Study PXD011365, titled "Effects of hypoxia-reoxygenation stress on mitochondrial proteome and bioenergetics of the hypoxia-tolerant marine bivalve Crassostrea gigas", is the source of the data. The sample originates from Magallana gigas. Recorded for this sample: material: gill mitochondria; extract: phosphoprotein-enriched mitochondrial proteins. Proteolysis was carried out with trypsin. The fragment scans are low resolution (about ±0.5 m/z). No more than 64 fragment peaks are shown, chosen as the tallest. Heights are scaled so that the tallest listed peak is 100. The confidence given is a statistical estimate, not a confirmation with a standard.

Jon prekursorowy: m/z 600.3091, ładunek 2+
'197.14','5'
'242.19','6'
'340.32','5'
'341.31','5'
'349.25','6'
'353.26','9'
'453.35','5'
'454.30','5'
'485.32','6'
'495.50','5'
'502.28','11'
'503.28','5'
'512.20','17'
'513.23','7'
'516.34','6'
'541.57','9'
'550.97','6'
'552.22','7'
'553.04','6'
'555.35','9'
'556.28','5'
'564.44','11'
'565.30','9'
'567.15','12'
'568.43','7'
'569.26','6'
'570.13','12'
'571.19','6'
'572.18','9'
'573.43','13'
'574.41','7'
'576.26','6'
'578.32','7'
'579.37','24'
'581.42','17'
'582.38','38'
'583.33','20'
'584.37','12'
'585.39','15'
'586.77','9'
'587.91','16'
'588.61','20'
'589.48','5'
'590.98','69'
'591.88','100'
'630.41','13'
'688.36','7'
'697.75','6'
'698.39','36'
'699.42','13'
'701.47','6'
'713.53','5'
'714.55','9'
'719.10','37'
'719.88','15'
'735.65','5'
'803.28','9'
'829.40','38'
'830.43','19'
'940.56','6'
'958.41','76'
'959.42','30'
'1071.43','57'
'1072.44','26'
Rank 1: KLEMVSYSSR [0.99]
PTMs: none
Formula: C51H86N14O17S
Theoretical neutral mass: 1198.6016 Da
Matched intensity: 43%
Cleavages seen: 6 of 9
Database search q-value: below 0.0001
Measured neutral mass: 1198.604 Da
Residues whose order the peaks leave open: V5-S6, S8-R10
Annotation:
- 349.25: y3+
- 512.20: y4+
- 698.39: y6+
- 829.40: y7+
- 958.41: y8+
- 1071.43: y9+
- 242.19: b2+
- 502.28: b4+
- 688.36: b6+
- 353.26: b3-H2O+
- 485.32: b4-NH3+
- 590.98: p-H2O++
- 513.23: y4+ M+1
- 699.42: y6+ M+1
- 830.43: y7+ M+1
- 959.42: y8+ M+1
- 1072.44: y9+ M+1